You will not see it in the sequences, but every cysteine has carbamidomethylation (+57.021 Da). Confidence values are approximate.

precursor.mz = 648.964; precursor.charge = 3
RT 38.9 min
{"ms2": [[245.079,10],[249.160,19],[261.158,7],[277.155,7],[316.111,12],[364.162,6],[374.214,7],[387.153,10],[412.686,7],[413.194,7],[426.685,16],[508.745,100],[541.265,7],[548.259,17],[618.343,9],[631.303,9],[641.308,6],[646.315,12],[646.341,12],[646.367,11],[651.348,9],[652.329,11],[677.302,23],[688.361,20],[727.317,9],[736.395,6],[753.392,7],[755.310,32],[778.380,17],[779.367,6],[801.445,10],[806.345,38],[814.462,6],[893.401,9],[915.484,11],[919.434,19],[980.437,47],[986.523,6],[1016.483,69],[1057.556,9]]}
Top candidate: STADHGWPISDCTAEGLK, 90%
Chemical formula: C82H125N23O30S | Calculated mass: 1943.8683 Da | Cleavages seen: 6 of 17 | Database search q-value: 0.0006 | Measured neutral mass: 1943.870 Da | Residues the ladder does not order: S1-W7, T13-K18
Explained peaks: 426.69: b(8) 2+, 618.34: y(6), 727.32: a(7), 755.31: b(7), 778.38: y(7), 893.40: y(8), 980.44: y(9)

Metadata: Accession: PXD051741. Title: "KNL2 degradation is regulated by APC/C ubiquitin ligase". This one is from Arabidopsis thaliana. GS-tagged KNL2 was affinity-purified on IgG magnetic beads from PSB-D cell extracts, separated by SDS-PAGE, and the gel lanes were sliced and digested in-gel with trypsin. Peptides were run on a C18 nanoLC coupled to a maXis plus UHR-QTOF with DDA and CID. Recorded for this sample: extract: IgG bead affinity purification, in-gel tryptic digest. The sample was digested using trypsin. Data acquired on maXis.